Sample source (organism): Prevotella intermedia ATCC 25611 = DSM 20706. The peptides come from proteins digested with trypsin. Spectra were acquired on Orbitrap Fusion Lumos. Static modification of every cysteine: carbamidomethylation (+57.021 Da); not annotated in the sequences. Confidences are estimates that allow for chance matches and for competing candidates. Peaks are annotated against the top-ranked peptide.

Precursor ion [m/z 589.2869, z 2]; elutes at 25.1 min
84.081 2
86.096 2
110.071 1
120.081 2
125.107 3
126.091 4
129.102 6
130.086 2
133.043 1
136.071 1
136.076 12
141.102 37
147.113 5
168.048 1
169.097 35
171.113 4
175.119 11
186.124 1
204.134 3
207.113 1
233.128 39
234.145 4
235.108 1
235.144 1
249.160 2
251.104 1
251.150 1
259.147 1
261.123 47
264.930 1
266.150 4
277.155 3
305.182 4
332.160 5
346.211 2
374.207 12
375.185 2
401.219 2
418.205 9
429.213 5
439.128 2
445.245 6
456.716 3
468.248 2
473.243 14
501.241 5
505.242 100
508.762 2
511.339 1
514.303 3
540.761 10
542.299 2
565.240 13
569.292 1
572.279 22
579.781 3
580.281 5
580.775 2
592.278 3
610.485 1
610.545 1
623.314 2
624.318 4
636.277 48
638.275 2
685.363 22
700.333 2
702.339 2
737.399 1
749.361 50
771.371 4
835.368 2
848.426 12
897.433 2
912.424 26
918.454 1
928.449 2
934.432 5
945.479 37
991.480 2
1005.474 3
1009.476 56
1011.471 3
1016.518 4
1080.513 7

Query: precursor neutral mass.
Taking the proton mass 1.00728 off the m/z and then multiplying by 2 gives 1176.559 Da.

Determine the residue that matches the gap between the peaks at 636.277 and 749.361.
A residue mass of 113.084, that of leucine or isoleucine (L/I), matches the observed gap of 113.084.

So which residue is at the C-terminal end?
Arginine, written R.

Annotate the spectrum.
immonium L/I: 86.096
immonium Y: 136.076
a2: 141.102
b2: 169.097
y1: 175.119
int. PY-CO: 233.128
int. YI-CO: 249.160
int. PY: 261.123
b3: 266.150
int. YI: 277.155
int. APY: 332.160
int. PYI: 374.207
y7++: 375.185
a4: 401.219
y4: 418.205
b4: 429.213
int. APYI: 445.245
y8++: 456.716
y9-CH4SO++: 473.243
y5-CH4SO: 501.241
y9++: 505.242
y10-CH4SO++: 508.762
a5: 514.303
y10++: 540.761
b5: 542.299
y5: 565.240
y6-CH4SO: 572.279
prec-H2O++: 580.281
prec-NH3++: 580.775
int. PYIAM(ox): 592.278
y6: 636.277
y7-CH4SO: 685.363
y7: 749.361
y8-CH4SO: 848.426
y8: 912.424
y9-CH4SO: 945.479
y9: 1009.476
y10-CH4SO: 1016.518
y10: 1080.513

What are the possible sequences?
PAPYIAM(ox)GADR
Estimated probability: 99%

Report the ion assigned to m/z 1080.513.
Assignment for m/z 1080.513: y10, i.e. the last 10 residues (APYIAMGADR), charge 1+.